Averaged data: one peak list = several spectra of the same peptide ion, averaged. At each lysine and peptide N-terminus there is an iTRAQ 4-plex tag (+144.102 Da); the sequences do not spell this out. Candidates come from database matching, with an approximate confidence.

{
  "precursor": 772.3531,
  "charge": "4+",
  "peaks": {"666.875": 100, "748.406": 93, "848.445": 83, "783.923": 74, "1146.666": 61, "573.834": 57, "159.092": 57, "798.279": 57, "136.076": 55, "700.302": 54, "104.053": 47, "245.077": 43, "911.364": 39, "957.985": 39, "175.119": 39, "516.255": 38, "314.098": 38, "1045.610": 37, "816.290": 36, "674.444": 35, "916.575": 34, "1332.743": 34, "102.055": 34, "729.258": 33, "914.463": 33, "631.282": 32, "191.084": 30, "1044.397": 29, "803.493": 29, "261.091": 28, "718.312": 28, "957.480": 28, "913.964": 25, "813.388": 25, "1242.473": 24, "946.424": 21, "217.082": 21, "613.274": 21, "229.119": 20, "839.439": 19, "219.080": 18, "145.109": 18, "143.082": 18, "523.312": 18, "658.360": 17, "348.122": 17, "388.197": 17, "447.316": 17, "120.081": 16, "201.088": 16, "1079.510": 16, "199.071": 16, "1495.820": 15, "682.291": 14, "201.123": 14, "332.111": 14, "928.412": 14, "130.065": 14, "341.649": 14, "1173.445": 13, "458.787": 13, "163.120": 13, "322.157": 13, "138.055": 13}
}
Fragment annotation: E immonium 102.06 | M immonium 104.05 | Y immonium 136.08 | whole tag 145.11 | W immonium 159.09 | y1 175.12 | internal-SM-CO 191.08 | internal-ES-H2O 199.07 | internal-EA 201.09 | internal-SL 201.12 | internal-ES 217.08 | internal-SM 219.08 | internal-LD 229.12 | internal-DE 245.08 | internal-ME 261.09 | internal-DES-H2O 314.10 | internal-DES 332.11 | internal-ESM 348.12 | b3-H3PO4 388.20 | y2 447.32 | y6²⁺ 458.79 | b4-H3PO4 516.26 | y7²⁺ 523.31 | y8²⁺ 573.83 | b5-H3PO4 631.28 | y9-NH3²⁺ 658.36 | y9²⁺ 666.88 | y4 674.44 | b6-H3PO4 718.31 | b5 729.26 | y10²⁺ 748.41 | y11²⁺ 783.92 | b6-H2O 798.28 | y5 803.49 | b6 816.29 | y12-H2O²⁺ 839.44 | y12²⁺ 848.45 | b7-H2O 911.36 | y13²⁺ 913.96 | y13²⁺+i 914.46 | y6 916.58 | b8-H3PO4 946.42 | y14²⁺ 957.48 | y14²⁺+i 957.99 | b8 1044.40 | y7 1045.61 | y16²⁺ 1079.51 | y8 1146.67 | b9 1173.45 | b10-H2O 1242.47 | y9 1332.74 | y10 1495.82
Peptide: SS[+79.9663]SQDSLDESMEAYWTELENIKR (uncertain) / SSS[+79.9663]QDSLDESMEAYWTELENIKR (outside chance) / S[+79.9663]SSQDSLDESMEAYWTELENIKR (outside chance)
Source protein: Rho GTPase-activating protein 18 (Arhgap18, Q8K0Q5) | Protein positions: 63-85 | Protein's organism: Mus musculus

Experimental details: organism=Mus musculus. Method used for fragmentation: HCD.